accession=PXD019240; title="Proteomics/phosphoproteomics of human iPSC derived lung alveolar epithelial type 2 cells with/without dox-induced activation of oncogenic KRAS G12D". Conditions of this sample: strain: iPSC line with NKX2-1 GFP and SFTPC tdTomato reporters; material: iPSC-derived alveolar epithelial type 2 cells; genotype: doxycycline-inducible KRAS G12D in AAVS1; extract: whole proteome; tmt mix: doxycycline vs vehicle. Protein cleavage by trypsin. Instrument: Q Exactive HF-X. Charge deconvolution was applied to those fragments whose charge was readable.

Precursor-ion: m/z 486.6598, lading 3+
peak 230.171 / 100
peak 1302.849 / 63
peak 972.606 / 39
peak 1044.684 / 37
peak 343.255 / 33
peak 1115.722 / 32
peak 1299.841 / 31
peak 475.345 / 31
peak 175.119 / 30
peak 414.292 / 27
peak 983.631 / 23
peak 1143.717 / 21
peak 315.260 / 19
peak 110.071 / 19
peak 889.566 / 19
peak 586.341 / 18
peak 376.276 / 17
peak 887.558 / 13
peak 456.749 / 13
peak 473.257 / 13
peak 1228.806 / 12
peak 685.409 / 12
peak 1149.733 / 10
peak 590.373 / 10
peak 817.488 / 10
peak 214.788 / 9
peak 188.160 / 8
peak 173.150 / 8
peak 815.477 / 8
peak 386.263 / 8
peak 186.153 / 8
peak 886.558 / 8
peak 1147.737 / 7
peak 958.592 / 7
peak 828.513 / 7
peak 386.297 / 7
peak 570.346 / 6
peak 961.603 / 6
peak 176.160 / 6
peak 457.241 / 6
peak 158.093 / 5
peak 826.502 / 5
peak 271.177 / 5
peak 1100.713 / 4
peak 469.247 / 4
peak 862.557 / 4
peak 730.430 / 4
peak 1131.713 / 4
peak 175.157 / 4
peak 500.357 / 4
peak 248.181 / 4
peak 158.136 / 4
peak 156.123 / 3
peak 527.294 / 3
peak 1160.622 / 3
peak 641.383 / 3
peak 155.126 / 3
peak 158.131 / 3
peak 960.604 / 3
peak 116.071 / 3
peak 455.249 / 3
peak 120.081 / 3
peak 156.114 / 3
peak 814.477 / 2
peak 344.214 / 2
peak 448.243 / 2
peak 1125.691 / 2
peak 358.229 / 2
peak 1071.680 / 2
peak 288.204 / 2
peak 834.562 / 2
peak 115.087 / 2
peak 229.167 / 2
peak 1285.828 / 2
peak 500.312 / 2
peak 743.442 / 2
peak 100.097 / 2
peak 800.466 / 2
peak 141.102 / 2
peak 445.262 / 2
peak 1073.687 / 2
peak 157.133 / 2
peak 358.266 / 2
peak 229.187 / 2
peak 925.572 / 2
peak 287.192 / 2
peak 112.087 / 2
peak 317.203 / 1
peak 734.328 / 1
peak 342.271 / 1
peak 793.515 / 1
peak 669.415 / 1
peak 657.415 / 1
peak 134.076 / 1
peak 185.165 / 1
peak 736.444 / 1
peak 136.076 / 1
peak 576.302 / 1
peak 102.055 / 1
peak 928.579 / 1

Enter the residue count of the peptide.
Residues: 7.

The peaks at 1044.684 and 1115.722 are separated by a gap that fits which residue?
Taking the difference yields 71.038, in agreement with alanine (A), residue mass 71.037.

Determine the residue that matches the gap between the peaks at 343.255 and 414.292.
Here the gap is 71.037, a match for alanine (A) with its residue mass of 71.037.

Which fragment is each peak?
230.171: whole tag
315.260: a1
343.255: b1
358.266: y1-H2O
376.276: y1
386.297: a2
414.292: b2
475.345: y2
570.346: internal-PK(tmt)D
590.373: y3
641.383: internal-APK(tmt)D
669.415: internal-PK(tmt)DV
983.631: b5
1044.684: y5
1115.722: y6

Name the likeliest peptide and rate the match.
  (tmt)-LAPK(tmt)DVK(tmt) [95%]

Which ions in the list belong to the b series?
b1, b2 and b5.

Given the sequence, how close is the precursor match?
m/z calculated: 486.6601. Resulting error: -0.7 ppm.

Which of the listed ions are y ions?
y1, y2, y3, y5 and y6.

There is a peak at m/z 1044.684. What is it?
m/z 1044.684 is labelled y5, which refers to the last 5 residues (PKDVK), charge 1+.